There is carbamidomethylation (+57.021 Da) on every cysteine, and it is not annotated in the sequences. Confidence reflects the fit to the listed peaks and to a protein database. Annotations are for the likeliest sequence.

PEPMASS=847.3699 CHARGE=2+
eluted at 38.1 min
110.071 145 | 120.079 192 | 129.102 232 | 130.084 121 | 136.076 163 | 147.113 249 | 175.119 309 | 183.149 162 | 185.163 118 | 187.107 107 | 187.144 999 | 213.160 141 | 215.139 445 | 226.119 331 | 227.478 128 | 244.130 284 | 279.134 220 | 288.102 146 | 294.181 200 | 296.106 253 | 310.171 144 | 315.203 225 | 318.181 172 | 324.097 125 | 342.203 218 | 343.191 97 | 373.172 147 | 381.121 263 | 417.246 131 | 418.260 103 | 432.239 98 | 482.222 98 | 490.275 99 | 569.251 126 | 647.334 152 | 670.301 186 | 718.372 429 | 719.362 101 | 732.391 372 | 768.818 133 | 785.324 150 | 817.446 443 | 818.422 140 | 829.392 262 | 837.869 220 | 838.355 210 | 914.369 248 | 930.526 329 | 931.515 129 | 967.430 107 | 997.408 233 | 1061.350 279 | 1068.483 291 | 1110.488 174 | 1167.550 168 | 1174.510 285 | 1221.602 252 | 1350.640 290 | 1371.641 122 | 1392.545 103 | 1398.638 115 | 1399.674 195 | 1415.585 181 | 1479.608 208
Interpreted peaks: 147.113 [y1]; 310.171 [y2]; 482.222 [y4]; 569.251 [y5]; 670.301 [y6]; 785.324 [y7]; 914.369 [y8]; 1174.510 [y10]; 1392.545 [y12]; 1479.608 [y13]; 215.139 [b2]; 129.102 [y1-H2O]; 130.084 [y1-NH3]; 997.408 [y9-CH4SO]; 1110.488 [y10-CH4SO]; 1415.585 [y13-CH4SO]; 187.144 [a2]; 838.355 [prec-H2O++]; 136.076 [immonium Y]
Putative peptide: TLSSMIM[Oxidation]EDTSGDYK 0.55; alternatively TLSSM[Oxidation]IMEDTSGDYK 0.40
Probably co-isolated: CYGFVTMSTAEEATK [z=2] - 324.097 [b2]; 381.121 [b3]; 967.430 [y9]; 1068.483 [y10]; 1167.550 [y11]; 1371.641 [y13]

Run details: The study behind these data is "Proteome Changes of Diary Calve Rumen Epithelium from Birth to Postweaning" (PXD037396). The sample was prepared from Bos taurus. The sample: strain: Holstein; material: rumen epithelium. Digested with trypsin. The peptide ions were fragmented by HCD; the mass spectrometer was Q Exactive HF.